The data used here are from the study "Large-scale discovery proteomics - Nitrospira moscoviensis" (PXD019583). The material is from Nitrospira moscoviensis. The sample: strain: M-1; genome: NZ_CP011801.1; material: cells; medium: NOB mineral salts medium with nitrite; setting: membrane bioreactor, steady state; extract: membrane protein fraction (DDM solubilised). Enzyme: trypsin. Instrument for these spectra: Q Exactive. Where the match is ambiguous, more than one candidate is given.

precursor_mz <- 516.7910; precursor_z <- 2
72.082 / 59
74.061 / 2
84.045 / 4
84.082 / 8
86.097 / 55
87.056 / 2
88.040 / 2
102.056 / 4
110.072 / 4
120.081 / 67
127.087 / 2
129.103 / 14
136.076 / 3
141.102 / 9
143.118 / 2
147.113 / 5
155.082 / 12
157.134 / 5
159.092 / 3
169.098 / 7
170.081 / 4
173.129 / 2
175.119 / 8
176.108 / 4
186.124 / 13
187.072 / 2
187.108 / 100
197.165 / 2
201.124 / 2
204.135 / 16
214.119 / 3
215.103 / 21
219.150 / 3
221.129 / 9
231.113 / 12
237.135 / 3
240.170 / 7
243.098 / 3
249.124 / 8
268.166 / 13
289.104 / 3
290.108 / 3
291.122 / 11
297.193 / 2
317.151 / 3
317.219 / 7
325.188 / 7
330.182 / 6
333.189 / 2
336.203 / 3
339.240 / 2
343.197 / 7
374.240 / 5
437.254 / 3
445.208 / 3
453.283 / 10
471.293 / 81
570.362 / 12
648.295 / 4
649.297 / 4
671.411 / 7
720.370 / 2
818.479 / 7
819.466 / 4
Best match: N(+0.98)VFTVPGIGK, 0.98
Precursor error: +2.2 ppm
Intensity explained: 79%
Backbone bonds with an ion: 8 of 9
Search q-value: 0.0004
Source protein: Viral histone-like protein (hupB, A0A0K2GIF8)
Neutral mass: 1031.567 Da
Residues the ladder does not order: N1-V2
Ions assigned:
* 72.082 = imm. V
* 74.061 = imm. T
* 84.082 = imm. K-NH3
* 86.097 = imm. L/I
* 88.040 = a1
* 120.081 = imm. F
* 127.087 = int(PG-CO)
* 129.103 = y1-H2O
* 147.113 = y1
* 155.082 = int(PG)
* 173.129 = int(TV-CO)
* 186.124 = y2-H2O
* 187.108 = a2
* 201.124 = int(TV)
* 204.135 = y2
* 215.103 = b2
* 221.129 = int(FT-CO)
* 231.113 = int(FT-H2O)
* 249.124 = int(FT)
* 268.166 = int(PGI)
* 317.219 = y3
* 325.188 = int(PGIG)
* 374.240 = y4
* 445.208 = b4-H2O
* 471.293 = y5
* 570.362 = y6
* 671.411 = y7
* 818.479 = y8